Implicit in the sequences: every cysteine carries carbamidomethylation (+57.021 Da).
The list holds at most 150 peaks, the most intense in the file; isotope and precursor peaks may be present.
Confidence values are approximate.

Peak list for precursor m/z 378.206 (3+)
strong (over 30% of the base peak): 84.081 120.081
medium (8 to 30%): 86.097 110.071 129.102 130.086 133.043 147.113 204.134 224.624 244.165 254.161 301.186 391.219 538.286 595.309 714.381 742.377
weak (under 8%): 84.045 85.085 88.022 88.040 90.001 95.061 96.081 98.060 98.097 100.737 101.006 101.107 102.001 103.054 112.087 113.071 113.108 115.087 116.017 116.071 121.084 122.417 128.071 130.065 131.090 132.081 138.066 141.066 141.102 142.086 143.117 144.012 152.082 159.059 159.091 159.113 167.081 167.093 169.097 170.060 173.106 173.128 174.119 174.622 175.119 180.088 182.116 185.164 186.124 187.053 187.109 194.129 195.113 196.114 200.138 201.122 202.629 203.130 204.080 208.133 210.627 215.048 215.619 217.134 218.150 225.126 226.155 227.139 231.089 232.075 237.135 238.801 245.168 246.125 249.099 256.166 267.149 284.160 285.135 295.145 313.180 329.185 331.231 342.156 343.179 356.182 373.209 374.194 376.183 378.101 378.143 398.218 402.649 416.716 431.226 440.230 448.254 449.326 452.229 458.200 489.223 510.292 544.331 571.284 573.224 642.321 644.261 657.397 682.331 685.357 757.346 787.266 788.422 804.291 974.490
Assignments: no ion series assigned
Best match: unidentified

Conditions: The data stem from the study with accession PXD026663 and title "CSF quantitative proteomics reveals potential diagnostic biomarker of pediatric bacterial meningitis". The specimen is from Homo sapiens. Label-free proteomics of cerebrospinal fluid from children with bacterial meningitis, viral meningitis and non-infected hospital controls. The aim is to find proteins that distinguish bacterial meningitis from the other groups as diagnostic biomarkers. Recorded for this sample: material: cerebrospinal fluid. The digest was prepared with trypsin. Mass spectrometer: Q Exactive. These are deconvoluted peaks, so an ion of higher charge, the precursor included, can appear at its 1+ m/z.